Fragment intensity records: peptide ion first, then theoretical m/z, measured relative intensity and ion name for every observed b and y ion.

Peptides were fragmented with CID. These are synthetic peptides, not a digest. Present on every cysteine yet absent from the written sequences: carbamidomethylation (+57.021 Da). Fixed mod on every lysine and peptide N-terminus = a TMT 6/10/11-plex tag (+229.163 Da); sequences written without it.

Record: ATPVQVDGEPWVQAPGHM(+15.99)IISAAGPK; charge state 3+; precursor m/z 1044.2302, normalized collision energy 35
m/z 376.276 intensiteit 9 [y1+]; m/z 402.255 intensiteit 17 [b2+]; m/z 473.328 intensiteit 30 [y2+]
m/z 530.350 intensiteit 39 [y3+]; m/z 598.376 intensiteit 9 [b4+]; m/z 601.387 intensiteit 43 [y4+]
m/z 635.363 intensiteit 13 [y10++]; m/z 672.424 intensiteit 22 [y5+]; m/z 712.400 intensiteit 35 [y12++]
m/z 726.435 intensiteit 17 [b5+]; m/z 747.919 intensiteit 26 [y13++]; m/z 759.456 intensiteit 57 [y6+]
m/z 811.948 intensiteit 9 [y14++]; m/z 825.503 intensiteit 22 [b6+]; m/z 861.482 intensiteit 9 [y15++]
m/z 872.540 intensiteit 30 [y7+]; m/z 940.530 intensiteit 65 [b7+]; m/z 985.624 intensiteit 22 [y8+]
m/z 997.552 intensiteit 13 [b8+]; m/z 1000.015 intensiteit 26 [b17++]; m/z 1003.048 intensiteit 70 [y17++]
m/z 1073.533 intensiteit 13 [b18++]; m/z 1096.080 intensiteit 57 [y19++]; m/z 1126.594 intensiteit 100 [b9+]
m/z 1130.075 intensiteit 17 [b19++]; m/z 1132.660 intensiteit 13 [y9+]; m/z 1153.594 intensiteit 4 [y20++]
m/z 1186.617 intensiteit 35 [b20++]; m/z 1203.128 intensiteit 13 [y21++]; m/z 1230.133 intensiteit 9 [b21++]
m/z 1265.652 intensiteit 9 [b22++]; m/z 1267.157 intensiteit 4 [y22++]; m/z 1269.719 intensiteit 13 [y10+]
m/z 1301.170 intensiteit 26 [b23++]; m/z 1329.681 intensiteit 22 [b24++]; m/z 1365.218 intensiteit 26 [y24++]
m/z 1409.726 intensiteit 9 [b11+]; m/z 1415.742 intensiteit 9 [y25++]; m/z 1423.793 intensiteit 52 [y12+]
m/z 1494.830 intensiteit 13 [y13+]; m/z 1508.795 intensiteit 17 [b12+]; m/z 1636.853 intensiteit 22 [b13+]
m/z 1707.890 intensiteit 39 [b14+]

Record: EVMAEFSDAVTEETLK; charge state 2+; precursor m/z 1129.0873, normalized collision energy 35
m/z 359.213 intensiteit 30 [b1+]; m/z 376.276 intensiteit 31 [y1+]; m/z 458.281 intensiteit 38 [b2+]
m/z 489.360 intensiteit 18 [y2+]; m/z 560.327 intensiteit 2 [y8++]; m/z 589.322 intensiteit 59 [b3+]
m/z 590.407 intensiteit 45 [y3+]; m/z 660.359 intensiteit 50 [b4+]; m/z 661.356 intensiteit 10 [y10++]
m/z 719.450 intensiteit 30 [y4+]; m/z 789.401 intensiteit 100 [b5+]; m/z 834.930 intensiteit 3 [y13++]
m/z 848.493 intensiteit 20 [y5+]; m/z 900.450 intensiteit 2 [y14++]; m/z 936.470 intensiteit 52 [b6+]
m/z 949.540 intensiteit 83 [y6+]; m/z 1023.502 intensiteit 26 [b7+]; m/z 1048.609 intensiteit 32 [y7+]
m/z 1119.646 intensiteit 35 [y8+]; m/z 1138.529 intensiteit 76 [b8+]; m/z 1209.566 intensiteit 50 [b9+]
m/z 1234.673 intensiteit 29 [y9+]; m/z 1308.634 intensiteit 54 [b10+]; m/z 1321.705 intensiteit 56 [y10+]
m/z 1409.682 intensiteit 9 [b11+]; m/z 1468.773 intensiteit 60 [y11+]; m/z 1538.725 intensiteit 14 [b12+]
m/z 1597.816 intensiteit 26 [y12+]; m/z 1667.767 intensiteit 18 [b13+]; m/z 1668.853 intensiteit 40 [y13+]
m/z 1768.815 intensiteit 8 [b14+]; m/z 1799.893 intensiteit 23 [y14+]; m/z 1881.899 intensiteit 9 [b15+]
m/z 1898.962 intensiteit 15 [y15+]

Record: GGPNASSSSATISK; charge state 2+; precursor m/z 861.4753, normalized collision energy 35
m/z 287.192 intensiteit 13 [b1+]; m/z 344.213 intensiteit 18 [b2+]; m/z 376.276 intensiteit 38 [y1+]
m/z 441.266 intensiteit 2 [b3+]; m/z 463.308 intensiteit 100 [y2+]; m/z 555.309 intensiteit 58 [b4+]
m/z 576.392 intensiteit 37 [y3+]; m/z 626.346 intensiteit 54 [b5+]; m/z 677.440 intensiteit 52 [y4+]
m/z 689.872 intensiteit 3 [y12++]; m/z 713.378 intensiteit 42 [b6+]; m/z 718.383 intensiteit 3 [y13++]
m/z 748.477 intensiteit 33 [y5+]; m/z 800.410 intensiteit 27 [b7+]; m/z 835.509 intensiteit 38 [y6+]
m/z 887.442 intensiteit 24 [b8+]; m/z 922.541 intensiteit 41 [y7+]; m/z 974.474 intensiteit 27 [b9+]
m/z 1009.573 intensiteit 54 [y8+]; m/z 1045.511 intensiteit 36 [b10+]; m/z 1096.605 intensiteit 71 [y9+]
m/z 1146.559 intensiteit 47 [b11+]; m/z 1167.642 intensiteit 27 [y10+]; m/z 1259.643 intensiteit 43 [b12+]
m/z 1281.685 intensiteit 6 [y11+]; m/z 1346.675 intensiteit 31 [b13+]; m/z 1378.738 intensiteit 21 [y12+]
m/z 1435.759 intensiteit 18 [y13+]

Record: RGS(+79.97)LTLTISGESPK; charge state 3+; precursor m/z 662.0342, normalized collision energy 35
m/z 237.168 intensiteit 3 [y2++]; m/z 280.684 intensiteit 1 [y3++]; m/z 305.649 intensiteit 1 [b3++]
m/z 345.205 intensiteit 2 [y4++]; m/z 362.191 intensiteit 1 [b4++]; m/z 376.276 intensiteit 20 [y1+]
m/z 386.271 intensiteit 3 [b1+]; m/z 412.715 intensiteit 2 [b5++]; m/z 417.232 intensiteit 3 [y6++]
m/z 443.293 intensiteit 2 [b2+]; m/z 469.257 intensiteit 9 [b6++]; m/z 473.328 intensiteit 100 [y2+]
m/z 519.781 intensiteit 7 [b7++]; m/z 524.298 intensiteit 2 [y8++]; m/z 560.361 intensiteit 43 [y3+]
m/z 576.323 intensiteit 35 [b8++]; m/z 580.840 intensiteit 5 [y9++]; m/z 610.291 intensiteit 7 [b3+]
m/z 619.839 intensiteit 17 [b9++]; m/z 631.364 intensiteit 17 [y10++]; m/z 648.350 intensiteit 30 [b10++]
m/z 687.906 intensiteit 1 [y11++]; m/z 689.403 intensiteit 17 [y4+]; m/z 712.871 intensiteit 69 [b11++]
m/z 723.375 intensiteit 4 [b4+]; m/z 746.425 intensiteit 42 [y5+]; m/z 756.387 intensiteit 50 [b12++]
m/z 771.405 intensiteit 2 [y12++]; m/z 799.916 intensiteit 1 [y13++]; m/z 804.913 intensiteit 2 [b13++]
m/z 824.423 intensiteit 3 [b5+]; m/z 833.457 intensiteit 59 [y6+]; m/z 937.507 intensiteit 3 [b6+]
m/z 946.541 intensiteit 10 [y7+]; m/z 1047.588 intensiteit 9 [y8+]; m/z 1151.639 intensiteit 1 [b8+]
m/z 1160.672 intensiteit 1 [y9+]; m/z 1261.720 intensiteit 1 [y10+]

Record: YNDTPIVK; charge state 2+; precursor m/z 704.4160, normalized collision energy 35
m/z 376.276 intensiteit 17 [y1+]; m/z 393.234 intensiteit 7 [b1+]; m/z 475.344 intensiteit 11 [y2+]
m/z 507.276 intensiteit 5 [b2+]; m/z 508.303 intensiteit 2 [y7++]; m/z 588.428 intensiteit 3 [y3+]
m/z 622.303 intensiteit 100 [b3+]; m/z 685.481 intensiteit 29 [y4+]; m/z 723.351 intensiteit 14 [b4+]
m/z 786.529 intensiteit 71 [y5+]; m/z 901.556 intensiteit 3 [y6+]; m/z 933.488 intensiteit 7 [b6+]
m/z 1015.599 intensiteit 9 [y7+]; m/z 1032.556 intensiteit 11 [b7+]

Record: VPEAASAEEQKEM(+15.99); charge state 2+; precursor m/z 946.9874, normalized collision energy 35
m/z 329.239 intensiteit 67 [b1+]; m/z 555.334 intensiteit 22 [b3+]; m/z 626.371 intensiteit 11 [b4+]
m/z 697.408 intensiteit 11 [b5+]; m/z 780.412 intensiteit 11 [y4+]; m/z 782.872 intensiteit 44 [y12++]
m/z 784.440 intensiteit 11 [b6+]; m/z 799.943 intensiteit 44 [b11++]; m/z 855.477 intensiteit 11 [b7+]
m/z 864.464 intensiteit 89 [b12++]; m/z 909.455 intensiteit 11 [y5+]; m/z 984.520 intensiteit 11 [b8+]
m/z 1113.562 intensiteit 22 [b9+]; m/z 1196.567 intensiteit 11 [y8+]; m/z 1338.641 intensiteit 11 [y10+]
m/z 1564.736 intensiteit 100 [y12+]

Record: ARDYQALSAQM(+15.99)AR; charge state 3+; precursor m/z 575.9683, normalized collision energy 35
m/z 286.671 intensiteit 100 [b3++]; m/z 467.751 intensiteit 50 [b6++]; m/z 524.293 intensiteit 100 [b7++]
m/z 667.357 intensiteit 100 [b10++]; m/z 679.319 intensiteit 50 [y6+]; m/z 740.874 intensiteit 50 [b11++]

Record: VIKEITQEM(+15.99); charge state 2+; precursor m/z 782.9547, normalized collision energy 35
m/z 295.096 intensiteit 2 [y2+]; m/z 329.239 intensiteit 6 [b1+]; m/z 423.154 intensiteit 2 [y3+]
m/z 442.323 intensiteit 4 [b2+]; m/z 464.815 intensiteit 8 [b4++]; m/z 521.357 intensiteit 10 [b5++]
m/z 524.202 intensiteit 3 [y4+]; m/z 571.881 intensiteit 14 [b6++]; m/z 618.839 intensiteit 1 [y8++]
m/z 635.910 intensiteit 33 [b7++]; m/z 637.286 intensiteit 5 [y5+]; m/z 700.432 intensiteit 100 [b8++]
m/z 766.329 intensiteit 2 [y6+]; m/z 799.581 intensiteit 4 [b3+]; m/z 928.623 intensiteit 5 [b4+]
m/z 1041.707 intensiteit 14 [b5+]; m/z 1123.587 intensiteit 3 [y7+]; m/z 1142.755 intensiteit 8 [b6+]
m/z 1236.671 intensiteit 5 [y8+]; m/z 1270.813 intensiteit 3 [b7+]; m/z 1399.856 intensiteit 1 [b8+]

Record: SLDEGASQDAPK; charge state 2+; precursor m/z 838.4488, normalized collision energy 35
m/z 317.202 intensiteit 3 [b1+]; m/z 376.276 intensiteit 26 [y1+]; m/z 430.286 intensiteit 4 [b2+]
m/z 473.328 intensiteit 31 [y2+]; m/z 544.366 intensiteit 62 [y3+]; m/z 545.313 intensiteit 45 [b3+]
m/z 659.393 intensiteit 4 [y4+]; m/z 674.356 intensiteit 12 [b4+]; m/z 731.377 intensiteit 4 [b5+]
m/z 787.451 intensiteit 3 [y5+]; m/z 802.414 intensiteit 10 [b6+]; m/z 874.483 intensiteit 7 [y6+]
m/z 889.446 intensiteit 4 [b7+]; m/z 945.520 intensiteit 2 [y7+]; m/z 1002.542 intensiteit 11 [y8+]
m/z 1017.505 intensiteit 5 [b8+]; m/z 1131.584 intensiteit 31 [y9+]; m/z 1132.532 intensiteit 100 [b9+]
m/z 1203.569 intensiteit 24 [b10+]; m/z 1246.611 intensiteit 5 [y10+]; m/z 1359.695 intensiteit 2 [y11+]

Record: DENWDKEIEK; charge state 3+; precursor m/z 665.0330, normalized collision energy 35
m/z 345.197 intensiteit 10 [b1+]; m/z 376.276 intensiteit 12 [y1+]; m/z 474.240 intensiteit 7 [b2+]
m/z 505.318 intensiteit 10 [y2+]; m/z 552.855 intensiteit 100 [y5++]; m/z 588.283 intensiteit 5 [b3+]
m/z 610.369 intensiteit 8 [y6++]; m/z 618.402 intensiteit 14 [y3+]; m/z 623.827 intensiteit 11 [b6++]
m/z 688.348 intensiteit 14 [b7++]; m/z 703.408 intensiteit 5 [y7++]; m/z 744.890 intensiteit 10 [b8++]
m/z 747.445 intensiteit 6 [y4+]; m/z 760.430 intensiteit 12 [y8++]; m/z 774.362 intensiteit 1 [b4+]
m/z 809.412 intensiteit 15 [b9++]; m/z 824.951 intensiteit 15 [y9++]; m/z 889.389 intensiteit 56 [b5+]
m/z 1104.703 intensiteit 1 [y5+]

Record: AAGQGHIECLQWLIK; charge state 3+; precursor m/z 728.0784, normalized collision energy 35
m/z 301.207 intensiteit 1 [b1+]; m/z 372.244 intensiteit 1 [b2+]; m/z 376.276 intensiteit 46 [y1+]
m/z 429.266 intensiteit 1 [b3+]; m/z 432.748 intensiteit 6 [b7++]; m/z 489.360 intensiteit 49 [y2+]
m/z 497.269 intensiteit 13 [b8++]; m/z 557.324 intensiteit 4 [b4+]; m/z 577.285 intensiteit 31 [b9++]
m/z 602.444 intensiteit 38 [y3+]; m/z 614.346 intensiteit 7 [b5+]; m/z 633.827 intensiteit 26 [b10++]
m/z 697.856 intensiteit 100 [b11++]; m/z 716.415 intensiteit 4 [y9++]; m/z 751.405 intensiteit 8 [b6+]
m/z 784.945 intensiteit 1 [y10++]; m/z 788.523 intensiteit 44 [y4+]; m/z 790.896 intensiteit 68 [b12++]
m/z 847.438 intensiteit 59 [b13++]; m/z 864.489 intensiteit 7 [b7+]; m/z 903.980 intensiteit 22 [b14++]
m/z 905.995 intensiteit 2 [y13++]; m/z 916.582 intensiteit 15 [y5+]; m/z 993.531 intensiteit 4 [b8+]
m/z 1029.666 intensiteit 5 [y6+]; m/z 1189.696 intensiteit 4 [y7+]; m/z 1266.646 intensiteit 2 [b10+]
m/z 1318.739 intensiteit 4 [y8+]

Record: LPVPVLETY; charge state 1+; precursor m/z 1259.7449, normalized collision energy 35
m/z 440.307 intensiteit 10 [b2+]; m/z 525.255 intensiteit 1 [y4+]; m/z 539.375 intensiteit 82 [b3+]
m/z 636.428 intensiteit 5 [b4+]; m/z 721.377 intensiteit 63 [y6+]; m/z 735.497 intensiteit 55 [b5+]
m/z 820.445 intensiteit 9 [y7+]; m/z 848.581 intensiteit 46 [b6+]; m/z 917.498 intensiteit 65 [y8+]
m/z 977.623 intensiteit 100 [b7+]; m/z 1078.671 intensiteit 51 [b8+]

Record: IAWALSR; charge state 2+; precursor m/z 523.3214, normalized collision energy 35
m/z 175.119 intensiteit 23 [y1+]; m/z 262.151 intensiteit 5 [y2+]; m/z 316.679 intensiteit 3 [y5++]
m/z 343.254 intensiteit 41 [b1+]; m/z 375.235 intensiteit 4 [y3+]; m/z 414.291 intensiteit 30 [b2+]
m/z 446.272 intensiteit 12 [y4+]; m/z 600.371 intensiteit 28 [b3+]; m/z 632.352 intensiteit 29 [y5+]
m/z 671.408 intensiteit 84 [b4+]; m/z 703.389 intensiteit 100 [y6+]; m/z 784.492 intensiteit 70 [b5+]
m/z 871.524 intensiteit 43 [b6+]